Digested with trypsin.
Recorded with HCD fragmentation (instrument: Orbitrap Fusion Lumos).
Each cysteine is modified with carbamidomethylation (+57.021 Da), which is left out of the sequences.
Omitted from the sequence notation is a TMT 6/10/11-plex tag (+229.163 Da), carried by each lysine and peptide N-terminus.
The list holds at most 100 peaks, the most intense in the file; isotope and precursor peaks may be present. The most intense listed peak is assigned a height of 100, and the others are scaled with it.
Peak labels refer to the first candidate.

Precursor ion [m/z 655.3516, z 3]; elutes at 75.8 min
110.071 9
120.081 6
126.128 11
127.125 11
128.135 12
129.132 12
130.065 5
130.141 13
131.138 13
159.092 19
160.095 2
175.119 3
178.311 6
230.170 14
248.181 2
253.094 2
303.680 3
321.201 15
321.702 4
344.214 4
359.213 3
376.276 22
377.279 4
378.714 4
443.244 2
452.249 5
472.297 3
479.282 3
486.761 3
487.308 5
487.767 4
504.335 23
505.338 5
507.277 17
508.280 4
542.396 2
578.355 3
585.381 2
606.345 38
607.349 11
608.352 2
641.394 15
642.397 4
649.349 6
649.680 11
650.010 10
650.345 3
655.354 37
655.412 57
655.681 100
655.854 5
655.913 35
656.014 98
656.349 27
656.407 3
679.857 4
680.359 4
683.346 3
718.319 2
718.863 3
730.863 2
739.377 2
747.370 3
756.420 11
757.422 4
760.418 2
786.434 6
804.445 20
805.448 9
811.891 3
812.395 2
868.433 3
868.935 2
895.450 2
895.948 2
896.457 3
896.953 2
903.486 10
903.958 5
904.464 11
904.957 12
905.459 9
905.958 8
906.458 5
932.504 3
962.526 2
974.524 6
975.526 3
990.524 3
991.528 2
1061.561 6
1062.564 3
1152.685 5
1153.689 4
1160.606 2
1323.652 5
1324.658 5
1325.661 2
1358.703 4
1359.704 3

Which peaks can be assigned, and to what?
y1 +K 376.28, y2 +Q 504.34, y3 +H 641.39, y3++ 321.20, y4 +D 756.42, y4++ 378.71, y5 +F 903.49, y5++ 452.25, y6 +A 974.52, y6++ 487.77, y7 +W 1160.61, y9 +PT 1358.70, y9++ 679.86, b1 +N 344.21, b2 +Y 507.28, b3 +V 606.35, b5 +PT 804.45, b6 +W 990.52, b7 +A 1061.56, b9 +FD 1323.65, b10++ +H 730.86, y2-NH3 487.31, y5-H2O++ 443.24, b5-H2O 786.43, a2 479.28, a3 578.36, a6 962.53, p-H2O+++ 649.35, p-NH3+++ 649.68, p+++ 655.35, internal-DH 253.09, internal-PTWAFD 718.32, imm. H 110.07, imm. F 120.08, imm. W 159.09, cleaved tag 230.17, reporter 126.13, reporter 127.13, reporter 128.14, reporter 129.13, reporter 130.14, reporter 131.14, imm. W 13C 160.10, y3++ 13C 321.70, y1 13C 377.28, y2 13C 505.34, b2 13C 508.28, b3 13C 607.35, b3 13C2 608.35, y3 13C 642.40, p-NH3+++ 13C 650.01, p-NH3+++ 13C2 650.35, y9++ 13C 680.36, y4 13C 757.42, b5 13C 805.45, y6 13C 975.53, b6 13C 991.53, b7 13C 1062.56, b9 13C 1324.66, b9 13C2 1325.66, y9 13C 1359.70

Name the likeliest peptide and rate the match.
NYVPTWAFDHQK
P(correct): 99%

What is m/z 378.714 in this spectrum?
The ion at m/z 378.714 is y4++, corresponding to the last 4 residues (DHQK), charge 2+.